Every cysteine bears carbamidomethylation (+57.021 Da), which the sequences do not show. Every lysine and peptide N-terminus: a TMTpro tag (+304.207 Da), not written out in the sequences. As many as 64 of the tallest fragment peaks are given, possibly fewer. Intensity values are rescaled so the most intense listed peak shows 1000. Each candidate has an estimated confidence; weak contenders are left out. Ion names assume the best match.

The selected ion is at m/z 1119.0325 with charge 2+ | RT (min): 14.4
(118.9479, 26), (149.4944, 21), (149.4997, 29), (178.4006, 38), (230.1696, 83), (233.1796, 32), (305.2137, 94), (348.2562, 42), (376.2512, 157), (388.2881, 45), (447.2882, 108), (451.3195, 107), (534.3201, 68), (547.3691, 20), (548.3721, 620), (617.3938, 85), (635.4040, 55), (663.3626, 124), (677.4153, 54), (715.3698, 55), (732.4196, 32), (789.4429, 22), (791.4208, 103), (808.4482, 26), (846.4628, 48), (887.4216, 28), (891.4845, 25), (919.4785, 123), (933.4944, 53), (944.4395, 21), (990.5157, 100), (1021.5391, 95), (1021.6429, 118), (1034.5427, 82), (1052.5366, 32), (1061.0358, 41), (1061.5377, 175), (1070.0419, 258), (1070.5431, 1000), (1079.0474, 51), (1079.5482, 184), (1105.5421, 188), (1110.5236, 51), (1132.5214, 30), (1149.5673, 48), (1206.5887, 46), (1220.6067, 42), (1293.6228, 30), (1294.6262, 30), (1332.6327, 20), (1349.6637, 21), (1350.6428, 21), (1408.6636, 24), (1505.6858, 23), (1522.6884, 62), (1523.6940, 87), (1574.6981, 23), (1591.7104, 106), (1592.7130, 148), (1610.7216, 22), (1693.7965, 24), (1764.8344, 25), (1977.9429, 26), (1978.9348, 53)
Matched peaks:
| m/z | ion |
|---|---|
| 451.3195 | y1 |
| 548.3721 | y2 |
| 715.3698 | y3 |
| 887.4216 | y5 |
| 944.4395 | y6 |
| 1132.5214 | y8 |
| 1574.6981 | y12 |
| 376.2512 | b1 |
| 447.2882 | b2 |
| 534.3201 | b3 |
| 663.3626 | b4 |
| 791.4208 | b5 |
| 919.4785 | b6 |
| 990.5157 | b7 |
| 1105.5421 | b8 |
| 1206.5887 | b9 |
| 1293.6228 | b10 |
| 1350.6428 | b11 |
| 1522.6884 | b13 |
| 617.3938 | y3-H3PO4 |
| 732.4196 | y4-H3PO4 |
| 789.4429 | y5-H3PO4 |
| 846.4628 | y6-H3PO4 |
| 933.4944 | y7-H3PO4 |
| 1034.5427 | y8-H3PO4 |
| 1149.5673 | y9-H3PO4 |
| 1220.6067 | y10-H3PO4 |
| 1332.6327 | b11-H2O |
| 1591.7104 | b14-H3PO4 |
| 348.2562 | a1 |
| 891.4845 | a6 |
| 1070.0419 | parent-H3PO4(2+) |
| 1110.5236 | parent-NH3(2+) |
| 305.2137 | cleaved tag |
| 1294.6262 | b10+i |
| 1523.6940 | b13+i |
| 1592.7130 | b14-H3PO4+i |
Rank 1: AASEQQADTSGGDS(ph)PK, probability 0.99
Molecular formula: C76[13C]14H148N21[15N]4O38P
Backbone bonds with an ion: 14 of 15
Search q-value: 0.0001
Organism: Homo sapiens
Residues the ladder does not order: G12-D13

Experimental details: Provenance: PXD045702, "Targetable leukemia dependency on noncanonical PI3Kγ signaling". The origin of the sample is Homo sapiens. Conditions of this sample: extract: phosphopeptide enrichment (Fe-NTA). The proteins had been digested by trypsin. Spectra were recorded on Orbitrap Fusion Lumos using HCD fragmentation.